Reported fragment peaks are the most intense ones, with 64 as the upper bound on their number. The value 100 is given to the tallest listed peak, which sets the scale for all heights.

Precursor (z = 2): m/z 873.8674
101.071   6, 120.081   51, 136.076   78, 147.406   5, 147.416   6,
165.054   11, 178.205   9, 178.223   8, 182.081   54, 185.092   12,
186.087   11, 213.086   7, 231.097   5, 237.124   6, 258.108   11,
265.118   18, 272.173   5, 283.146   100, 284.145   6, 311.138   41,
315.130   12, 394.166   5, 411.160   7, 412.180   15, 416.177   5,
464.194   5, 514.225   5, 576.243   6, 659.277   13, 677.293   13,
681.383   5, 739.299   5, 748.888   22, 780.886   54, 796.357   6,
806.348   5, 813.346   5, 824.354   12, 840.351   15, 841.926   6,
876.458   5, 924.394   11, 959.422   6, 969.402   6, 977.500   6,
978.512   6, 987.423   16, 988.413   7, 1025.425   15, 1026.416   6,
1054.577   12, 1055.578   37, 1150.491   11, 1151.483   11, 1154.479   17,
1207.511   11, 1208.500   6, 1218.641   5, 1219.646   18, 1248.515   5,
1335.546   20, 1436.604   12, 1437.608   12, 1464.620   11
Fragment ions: 101.071 Imm-Q | 120.081 Imm-F | 136.076 Imm-Y | 182.081 y1 | 186.087 GQ internal | 213.086 ET-18 internal | 231.097 ET internal | 258.108 QE internal | 265.118 y2-18 | 283.146 a2 | 284.145 a2 isotope | 311.138 b2 | 315.130 GQE internal | 394.166 b3-18 | 412.180 b3 | 416.177 GQET internal | 464.194 HYY internal | 659.277 b11-18^2+ | 796.357 a7 | 806.348 b7-18 | 824.354 b7 | 959.422 a8 | 969.402 b8-18 | 987.423 b8 | 988.413 b8 isotope | 1150.491 b9 | 1151.483 b9 isotope | 1207.511 b10 | 1208.500 b10 isotope | 1248.515 y10 | 1335.546 b11 | 1436.604 y12 | 1437.608 y12 isotope | 1464.620 b12
Call: FYTSSTHYYGQETY
Match confidence: confident, 99%
Elemental formula: C81H103N17O27; Monoisotopic mass: 1745.7209 Da; Share of listed intensity explained: 64%; Cleavages seen: 10 of 13; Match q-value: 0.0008; Observed mass: 1745.720 Da

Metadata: Instrument: Orbitrap Fusion ETD, HCD. The sample consists of synthetic peptides.